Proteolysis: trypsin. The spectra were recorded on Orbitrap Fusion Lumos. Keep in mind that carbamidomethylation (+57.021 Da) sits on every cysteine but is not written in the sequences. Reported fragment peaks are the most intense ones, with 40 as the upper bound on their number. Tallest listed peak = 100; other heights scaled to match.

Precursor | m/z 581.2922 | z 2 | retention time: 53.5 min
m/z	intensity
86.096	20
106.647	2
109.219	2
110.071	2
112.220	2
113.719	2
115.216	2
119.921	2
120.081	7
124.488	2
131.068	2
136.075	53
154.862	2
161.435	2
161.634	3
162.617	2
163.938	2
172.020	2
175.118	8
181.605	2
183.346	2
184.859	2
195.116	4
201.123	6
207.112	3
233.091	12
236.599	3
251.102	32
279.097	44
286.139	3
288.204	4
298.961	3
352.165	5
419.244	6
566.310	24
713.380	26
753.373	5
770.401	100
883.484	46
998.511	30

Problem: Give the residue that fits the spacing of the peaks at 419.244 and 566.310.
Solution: The match is phenylalanine (F): gap 147.066, residue mass 147.068.

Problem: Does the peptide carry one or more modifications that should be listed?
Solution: No modifications to list.

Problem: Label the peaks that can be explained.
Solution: 86.096 (imm L/I) | 120.081 (imm F) | 136.075 (imm Y) | 175.118 (y(1)) | 251.102 (a(2)) | 279.097 (b(2)) | 286.139 (int(DIG)) | 288.204 (y(2)) | 352.165 (int(GFF)) | 419.244 (y(3)) | 566.310 (y(4)) | 713.380 (y(5)) | 753.373 (y(6)-NH3) | 770.401 (y(6)) | 883.484 (y(7)) | 998.511 (y(8))

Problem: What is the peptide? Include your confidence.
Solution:
1) YDIGFFMLR | confident

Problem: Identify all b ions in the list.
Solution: b2.

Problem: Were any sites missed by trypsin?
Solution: None.

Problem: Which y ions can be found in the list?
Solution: y1, y2, y3, y4, y5, y6, y7 and y8.